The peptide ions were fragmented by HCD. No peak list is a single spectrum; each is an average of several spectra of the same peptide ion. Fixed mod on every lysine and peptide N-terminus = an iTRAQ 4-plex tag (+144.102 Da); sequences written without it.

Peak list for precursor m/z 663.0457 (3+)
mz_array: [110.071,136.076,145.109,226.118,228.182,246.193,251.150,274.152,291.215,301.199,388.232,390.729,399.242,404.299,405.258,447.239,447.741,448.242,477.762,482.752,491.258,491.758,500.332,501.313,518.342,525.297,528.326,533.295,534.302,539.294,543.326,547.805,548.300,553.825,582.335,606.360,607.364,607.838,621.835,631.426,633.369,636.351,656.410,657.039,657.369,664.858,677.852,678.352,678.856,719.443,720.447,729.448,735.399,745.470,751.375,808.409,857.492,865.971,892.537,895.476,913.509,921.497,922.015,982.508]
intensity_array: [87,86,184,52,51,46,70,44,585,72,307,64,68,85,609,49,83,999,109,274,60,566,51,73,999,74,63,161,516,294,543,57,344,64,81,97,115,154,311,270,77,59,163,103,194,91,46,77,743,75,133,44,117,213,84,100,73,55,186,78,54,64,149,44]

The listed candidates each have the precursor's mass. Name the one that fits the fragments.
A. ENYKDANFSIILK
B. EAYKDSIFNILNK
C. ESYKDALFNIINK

B, which is EAYKDSIFNILNK. Matched b and y ions stand at 4 for A, 17 for B and 14 for C.

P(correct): 0.99
Matched peaks: immonium Y (136.076) | intact tag (145.109) | b1 (274.152) | y1 (291.215) | y2-NH3 (388.232) | b4++ (390.729) | y2 (405.258) | b5++ (448.242) | b6-H2O++ (482.752) | b6++ (491.758) | y3-H2O (500.332) | y3-NH3 (501.313) | y3 (518.342) | b7-H2O++ (539.294) | b7++ (548.300) | b8++ (621.835) | y4 (631.426) | parent-H2O+++ (657.039) | parent-NH3+++ (657.369) | b9++ (678.856) | b10++ (735.399) | y5 (745.470) | y12++ (857.492) | y6 (892.537) | b5 (895.476) | b6 (982.508)